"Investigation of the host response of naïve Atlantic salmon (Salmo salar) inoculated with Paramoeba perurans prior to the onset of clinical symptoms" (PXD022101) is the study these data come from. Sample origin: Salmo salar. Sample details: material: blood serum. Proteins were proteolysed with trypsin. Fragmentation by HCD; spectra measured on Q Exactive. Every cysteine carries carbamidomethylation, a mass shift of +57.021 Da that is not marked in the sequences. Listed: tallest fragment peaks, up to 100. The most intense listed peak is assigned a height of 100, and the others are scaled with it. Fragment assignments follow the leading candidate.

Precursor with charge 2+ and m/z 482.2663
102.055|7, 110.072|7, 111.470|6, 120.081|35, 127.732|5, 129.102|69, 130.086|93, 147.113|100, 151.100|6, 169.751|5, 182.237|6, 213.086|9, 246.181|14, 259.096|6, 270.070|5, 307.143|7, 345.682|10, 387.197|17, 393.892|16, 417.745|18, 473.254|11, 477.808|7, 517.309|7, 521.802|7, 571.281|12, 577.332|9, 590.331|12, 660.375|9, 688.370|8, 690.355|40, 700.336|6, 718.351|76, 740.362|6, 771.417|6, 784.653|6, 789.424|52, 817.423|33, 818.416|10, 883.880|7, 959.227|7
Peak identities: 147.11 = y1 +K | 246.18 = y2 +V | 577.33 = y5 +PSF | 417.75 = y7^2 +TR | 387.20 = b3 +ETR | 571.28 = b5 +PS | 718.35 = b6 +F | 817.42 = b7 +V | 129.10 = y1-H2O | 130.09 = y1-NH3 | 213.09 = b2-H2O | 700.34 = b6-H2O | 102.06 = a1 | 690.36 = a6 | 789.42 = a7 | 473.25 = prec-H2O^2 | 120.08 = imm F
Possible identities:
  ETRPSFVK: secure, 98%
Formula: C43H70N12O13; Precursor error: -0.5 ppm; Intensity explained: 78%; Bonds covered: 5 of 7; Neutral mass: 962.518 Da; Order not shown by the fragments: T2-R3, P4-S5